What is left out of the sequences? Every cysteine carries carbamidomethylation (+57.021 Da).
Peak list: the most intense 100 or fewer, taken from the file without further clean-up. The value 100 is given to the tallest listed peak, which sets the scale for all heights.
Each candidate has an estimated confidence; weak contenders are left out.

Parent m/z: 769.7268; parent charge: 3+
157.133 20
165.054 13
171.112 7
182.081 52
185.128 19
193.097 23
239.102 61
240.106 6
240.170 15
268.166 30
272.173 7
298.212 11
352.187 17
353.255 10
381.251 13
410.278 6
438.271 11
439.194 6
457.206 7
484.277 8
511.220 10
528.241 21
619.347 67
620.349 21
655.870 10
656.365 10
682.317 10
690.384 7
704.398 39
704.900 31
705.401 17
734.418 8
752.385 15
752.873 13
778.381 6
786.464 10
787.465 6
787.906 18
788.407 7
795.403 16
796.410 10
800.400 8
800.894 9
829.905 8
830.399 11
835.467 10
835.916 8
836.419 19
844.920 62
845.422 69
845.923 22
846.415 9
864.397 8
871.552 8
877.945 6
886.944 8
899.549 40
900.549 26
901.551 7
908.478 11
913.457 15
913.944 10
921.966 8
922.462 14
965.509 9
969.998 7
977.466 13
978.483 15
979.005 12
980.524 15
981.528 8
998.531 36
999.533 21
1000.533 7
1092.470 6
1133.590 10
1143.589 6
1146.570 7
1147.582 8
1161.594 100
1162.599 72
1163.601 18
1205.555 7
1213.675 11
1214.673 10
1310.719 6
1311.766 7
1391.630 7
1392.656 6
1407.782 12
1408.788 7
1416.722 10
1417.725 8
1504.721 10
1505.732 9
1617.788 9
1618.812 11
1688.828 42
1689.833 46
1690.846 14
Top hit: ALLADIHTYYPSASNAPGLLGY (confident, 99%)
Modifications: none; Formula: C107H159N25O32; Theoretical neutral mass: 2306.1583 Da; Error: +0.1 ppm; Matched intensity: 63%; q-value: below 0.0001; From protein: Leucine-specific-binding protein (livK, A0A0D8FQH3); Observed mass: 2306.159 Da; Stretches of unproven order: A1-L2, A4-D5, I6-H7, P11-A13, P17-G18
Peak assignments: 1161.594 b10 | 1162.599 b10 isotope | 845.422 b16++ isotope | 619.347 y6 | 844.920 b16++ | 239.102 y2 | 182.081 y1 | 1689.833 b16 isotope | 1688.828 b16 | 998.531 b9 | 268.166 int(PGL) | 845.923 b16++ 2nd isotope | 620.349 y6 isotope | 999.533 b9 isotope | 528.241 int(PSASNA) | 157.133 a2 | 185.128 b2 | 1163.601 b10 2nd isotope | 352.187 y3 | 978.483 b19++ | 980.524 b9-H2O | 752.385 b14++ | 1690.846 b16 2nd isotope | 922.462 b18++ isotope | 381.251 int(PGLL) | 298.212 b3 | 438.271 int(PGLLG) | 1416.722 b13 | 511.220 int(YYPS) | 835.467 b8 | 800.894 b15-NH3++ | 1617.788 b15 | 981.528 b9-H2O isotope | 835.916 b16-H2O++ | 734.418 b7 | 921.966 b18++ | 484.277 b5 | 800.400 b15-H2O++ | 1147.582 y12 isotope | 1417.725 b13 isotope | 690.384 y7 | 1000.533 b9 2nd isotope | 1146.570 y12 | 457.206 int(PSASN) | 969.998 b19-NH3++ | 171.112 int(GL) | 1143.589 b10-H2O | 240.106 y2 isotope

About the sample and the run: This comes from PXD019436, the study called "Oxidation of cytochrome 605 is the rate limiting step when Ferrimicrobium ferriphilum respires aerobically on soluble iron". The material is from Ferrimicrobium acidiphilum DSM 19497. Recorded for this sample: strain: DSM 19497; material: cells. Digestion enzyme: trypsin. Spectra from Orbitrap Fusion, fragmentation method HCD.